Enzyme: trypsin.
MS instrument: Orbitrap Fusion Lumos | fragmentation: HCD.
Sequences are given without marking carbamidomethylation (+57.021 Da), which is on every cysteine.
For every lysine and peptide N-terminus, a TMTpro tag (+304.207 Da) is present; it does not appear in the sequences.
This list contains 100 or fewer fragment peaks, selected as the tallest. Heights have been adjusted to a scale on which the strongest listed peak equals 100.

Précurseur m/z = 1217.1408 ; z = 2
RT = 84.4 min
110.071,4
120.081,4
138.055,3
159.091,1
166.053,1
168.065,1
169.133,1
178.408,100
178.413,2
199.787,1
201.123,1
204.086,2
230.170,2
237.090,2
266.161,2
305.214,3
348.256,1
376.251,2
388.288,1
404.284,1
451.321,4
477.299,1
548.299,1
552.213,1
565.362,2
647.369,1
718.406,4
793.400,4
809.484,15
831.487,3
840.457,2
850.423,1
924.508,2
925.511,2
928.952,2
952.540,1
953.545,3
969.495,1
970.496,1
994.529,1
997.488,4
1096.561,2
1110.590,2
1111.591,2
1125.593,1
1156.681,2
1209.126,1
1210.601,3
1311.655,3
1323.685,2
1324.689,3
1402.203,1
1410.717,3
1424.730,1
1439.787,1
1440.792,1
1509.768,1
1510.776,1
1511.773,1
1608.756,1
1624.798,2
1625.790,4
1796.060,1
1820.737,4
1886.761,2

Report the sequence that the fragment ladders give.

Precursor m/z 1217.1408 at 2+ works out to 2432.267 Da neutral mass.

y-ion ladder, read starting at the C-terminus, from H2O plus a proton (19.018):
y1 451.321: +432.303 = K(+304.21)
y2 565.362: +114.041 = N
y4 809.484: +244.122 = a gap that could be F + P, or L/I + M
y5 924.508: +115.024 = D
y6 1110.590: +186.082 = W
Subtracting the last y ion from MH+: 1322.68 = a gap, not read here

b ions read from the N-terminal end; the starting point is a proton (1.007):
b1 376.251: +375.244 = A with the terminal +304.21
b2 477.299: +101.048 = T
b? 793.400: +316.101 = a gap, not read here
b? 850.423: +57.023 = G
b? 997.488: +147.065 = F
b? 1096.561: +99.073 = V
b? 1210.601: +114.040 = N
b? 1323.685: +113.084 = L/I
b? 1509.768: +186.083 = W
b? 1624.798: +115.030 = D

Result: AT[gap 316.101]GFVNLWD[gap 244.122]NK, incomplete where a mass is shown. Each L may be isoleucine.

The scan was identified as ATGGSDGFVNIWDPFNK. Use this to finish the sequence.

The gap of 316.101 is GGSD, calculated 316.102.
The gap of 244.122 is PF, calculated 244.121.
Calculated mass 2432.262 Da; observed 2432.267 Da.

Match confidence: 0.99
Marked peaks:
120.081: immonium F
159.091: immonium W
305.214: intact tag
348.256: a1+
376.251: b1+
451.321: y1+
477.299: b2+
565.362: y2+
793.400: b6+
809.484: y4+
850.423: b7+
924.508: y5+
925.511: y5+ isotope
969.495: a8+
970.496: a8+ isotope
997.488: b8+
1096.561: b9+
1110.590: y6+
1210.601: b10+
1323.685: b11+
1324.689: b11+ isotope
1509.768: b12+
1510.776: b12+ isotope
1511.773: b12+ 2nd isotope
1624.798: b13+